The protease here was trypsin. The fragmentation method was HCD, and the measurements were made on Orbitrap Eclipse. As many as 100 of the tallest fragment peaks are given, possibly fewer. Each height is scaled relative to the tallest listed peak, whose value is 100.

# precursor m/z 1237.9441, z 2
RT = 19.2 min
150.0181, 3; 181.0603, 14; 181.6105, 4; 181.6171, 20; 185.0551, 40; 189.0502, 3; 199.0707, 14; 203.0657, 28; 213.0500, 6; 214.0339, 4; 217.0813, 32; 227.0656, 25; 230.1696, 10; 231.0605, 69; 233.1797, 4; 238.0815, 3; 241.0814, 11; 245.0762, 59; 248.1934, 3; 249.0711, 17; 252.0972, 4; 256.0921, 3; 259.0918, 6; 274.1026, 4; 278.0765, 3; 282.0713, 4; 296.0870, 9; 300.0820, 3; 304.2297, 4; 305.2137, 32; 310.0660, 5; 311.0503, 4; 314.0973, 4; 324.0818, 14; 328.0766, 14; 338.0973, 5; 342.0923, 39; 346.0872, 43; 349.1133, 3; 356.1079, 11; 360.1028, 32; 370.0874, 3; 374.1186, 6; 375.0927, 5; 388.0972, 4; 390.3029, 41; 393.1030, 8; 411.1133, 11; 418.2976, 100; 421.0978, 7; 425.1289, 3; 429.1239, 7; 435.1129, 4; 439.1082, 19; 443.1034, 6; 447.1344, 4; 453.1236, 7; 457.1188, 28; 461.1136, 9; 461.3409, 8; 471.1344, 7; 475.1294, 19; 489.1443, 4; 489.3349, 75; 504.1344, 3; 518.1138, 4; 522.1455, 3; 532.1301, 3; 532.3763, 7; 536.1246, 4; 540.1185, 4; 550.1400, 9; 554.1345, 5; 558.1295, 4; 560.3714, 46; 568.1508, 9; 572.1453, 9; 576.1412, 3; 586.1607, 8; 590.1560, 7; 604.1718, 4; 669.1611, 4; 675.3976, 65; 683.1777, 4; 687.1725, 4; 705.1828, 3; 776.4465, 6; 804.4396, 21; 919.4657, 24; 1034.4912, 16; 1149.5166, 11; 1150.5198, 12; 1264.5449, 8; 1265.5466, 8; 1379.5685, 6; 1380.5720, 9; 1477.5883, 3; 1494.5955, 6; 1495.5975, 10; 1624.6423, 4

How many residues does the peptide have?
The peptide is 19 residues long.

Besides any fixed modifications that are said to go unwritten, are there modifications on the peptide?
Yes, this peptide carries a TMTpro tag on the N-terminus.

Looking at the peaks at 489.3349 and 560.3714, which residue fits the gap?
gap=71.0365; residue=alanine (A); residue mass=71.0371

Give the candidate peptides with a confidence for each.
(+304.21)-LAADEDDDDDDEEDDDEDD
Probability: 99%

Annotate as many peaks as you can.
mz,ion
217.0813,int(DE-CO)
227.0656,int(DE-H2O)
231.0605,y2-H2O
241.0814,int(EE-H2O)
245.0762,int(DE)
249.0711,y2
259.0918,int(EE)
305.2137,tag ion
346.0872,int(DDD)
356.1079,int(DEE-H2O)
360.1028,y3-H2O
374.1186,int(DEE)
390.3029,a1
418.2976,b1
461.1136,int(DDDD)
461.3409,a2
475.1294,y4-H2O
489.1443,int(DDEE)
489.3349,b2
532.3763,a3
560.3714,b3
590.1560,y5-H2O
675.3976,b4
705.1828,y6-H2O
776.4465,a5
804.4396,b5
919.4657,b6
1034.4912,b7
1149.5166,b8
1150.5198,b8 M+1
1264.5449,b9
1265.5466,b9 M+1
1379.5685,b10
1380.5720,b10 M+1
1494.5955,b11
1495.5975,b11 M+1

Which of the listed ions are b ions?
b1, b2, b3, b4, b5, b6, b7, b8, b9, b10 and b11.

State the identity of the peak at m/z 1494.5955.
m/z 1494.5955 represents b11, namely the first 11 residues (LAADEDDDDDD), charge 1+.